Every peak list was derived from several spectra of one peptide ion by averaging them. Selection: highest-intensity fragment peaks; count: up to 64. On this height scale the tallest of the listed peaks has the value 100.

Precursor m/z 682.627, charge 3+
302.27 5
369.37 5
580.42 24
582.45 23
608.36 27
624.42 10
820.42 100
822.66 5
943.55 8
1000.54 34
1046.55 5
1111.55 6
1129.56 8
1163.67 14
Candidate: GRYC(+57.02)APDPEGDFGAGYEGK [probable]
Mods: carbamidomethylation on C4
Calculated mass: 2044.8585 Da
Bond coverage: 6 of 18
Order not fixed by the main ion series: G1-A5, P6-D7, D11-G13, A14-K19
Assigned peaks:
302.27 5 ?
369.37 5 ?
580.42 24 a5
582.45 23 ?
608.36 27 b5
624.42 10 y6
820.42 100 b7
822.66 5 ?
943.55 8 y9
1000.54 34 y10
1046.55 5 b9
1111.55 6 y11-H2O
1129.56 8 y11
1163.67 14 ?

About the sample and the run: Origin (species): Zea mays. The experiment used HCD for fragmentation. The fragment scans are low resolution (about ±0.5 m/z).